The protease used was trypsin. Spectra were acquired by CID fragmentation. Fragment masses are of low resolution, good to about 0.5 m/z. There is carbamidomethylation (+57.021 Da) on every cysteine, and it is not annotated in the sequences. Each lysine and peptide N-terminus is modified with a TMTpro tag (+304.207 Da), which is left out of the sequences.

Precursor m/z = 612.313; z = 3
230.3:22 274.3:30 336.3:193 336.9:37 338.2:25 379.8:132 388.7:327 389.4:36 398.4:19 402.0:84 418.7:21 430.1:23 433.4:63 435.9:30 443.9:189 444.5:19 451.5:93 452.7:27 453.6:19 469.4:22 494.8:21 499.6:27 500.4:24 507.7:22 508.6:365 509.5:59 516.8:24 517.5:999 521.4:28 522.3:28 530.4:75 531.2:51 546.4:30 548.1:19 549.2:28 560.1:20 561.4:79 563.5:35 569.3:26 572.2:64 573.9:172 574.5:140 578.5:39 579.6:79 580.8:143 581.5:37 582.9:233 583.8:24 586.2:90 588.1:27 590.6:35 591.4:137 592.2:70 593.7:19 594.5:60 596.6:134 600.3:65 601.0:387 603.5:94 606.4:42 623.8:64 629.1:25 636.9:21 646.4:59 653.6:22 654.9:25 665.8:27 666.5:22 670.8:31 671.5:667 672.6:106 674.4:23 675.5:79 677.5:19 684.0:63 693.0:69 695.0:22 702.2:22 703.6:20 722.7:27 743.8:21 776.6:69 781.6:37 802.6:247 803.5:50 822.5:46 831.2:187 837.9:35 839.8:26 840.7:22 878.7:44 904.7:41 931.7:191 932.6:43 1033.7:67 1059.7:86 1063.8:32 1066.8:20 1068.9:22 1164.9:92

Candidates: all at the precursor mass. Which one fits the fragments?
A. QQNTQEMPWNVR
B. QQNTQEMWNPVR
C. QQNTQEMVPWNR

A
Per candidate, the matched b and y ions number 19 for A, 17 for B and 17 for C.

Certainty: high
Fragment matches: 517.5 b6 2+, 671.5 y5, 508.6 b6-H2O 2+, 388.7 y3, 802.6 y6, 582.9 b7 2+, 336.3 y5 2+, 931.7 y7, 831.2 b11 2+, 573.9 b7-H2O 2+, 580.8 y9 2+, 574.5 y4, 672.6 y5 13C, 1164.9 b7, 1059.7 y8, 402.0 y6 2+, 561.4 b2, 675.5 b3, 776.6 b4, 1033.7 b6, 433.4 b1, 803.5 y6 13C, 932.6 y7 13C, 904.7 b5, 274.3 y2